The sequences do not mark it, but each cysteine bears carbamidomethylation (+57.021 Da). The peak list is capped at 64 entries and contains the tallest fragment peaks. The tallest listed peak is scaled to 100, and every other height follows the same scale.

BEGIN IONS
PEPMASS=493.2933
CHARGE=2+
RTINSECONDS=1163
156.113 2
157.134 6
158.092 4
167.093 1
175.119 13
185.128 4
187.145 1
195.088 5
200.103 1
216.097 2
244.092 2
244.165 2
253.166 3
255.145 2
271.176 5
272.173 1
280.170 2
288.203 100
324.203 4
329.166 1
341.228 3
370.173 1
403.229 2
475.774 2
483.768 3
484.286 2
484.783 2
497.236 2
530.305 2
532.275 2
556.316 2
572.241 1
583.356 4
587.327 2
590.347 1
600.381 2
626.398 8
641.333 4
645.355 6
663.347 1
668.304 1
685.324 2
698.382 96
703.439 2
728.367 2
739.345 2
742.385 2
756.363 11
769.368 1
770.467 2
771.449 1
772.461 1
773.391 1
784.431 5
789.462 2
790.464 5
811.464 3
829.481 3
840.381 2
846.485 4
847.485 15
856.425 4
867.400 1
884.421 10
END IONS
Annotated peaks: 157.134 a2 | 158.092 y1-NH3 | 175.119 y1 | 185.128 b2 | 271.176 y2-NH3 | 288.203 y2 | 324.203 b3-NH3 | 341.228 b3 | 403.229 y3 | 484.286 parent-H2O++ | 484.783 parent-NH3++ | 532.275 y4 | 583.356 b5 | 645.355 y5 | 698.382 b6 | 784.431 y6-NH3 | 811.464 b7
Proposed peptide: ALRLEDLR, probability 99%
Elemental formula: C42H76N14O13; Calculated monoisotopic mass: 984.5716 Da; Error: +0.4 ppm; Stretches of unproven order: A1-L2

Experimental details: Sample organism: Nicotiana benthamiana. Agroinfiltrated leaves; biotin-labelled proteins enriched on streptavidin beads, or GFP-fusions immunoprecipitated with anti-GFP nanobody beads; on-bead or S-trap trypsin digestion; C18 nanoLC, Q Exactive Plus positive mode, top-10 DDA. Conditions of this sample: material: leaf; treatment: AZD-8055 (TOR inhibitor); dose: 10 µM. Digestion protease: trypsin. Note that fragmentation was by HCD.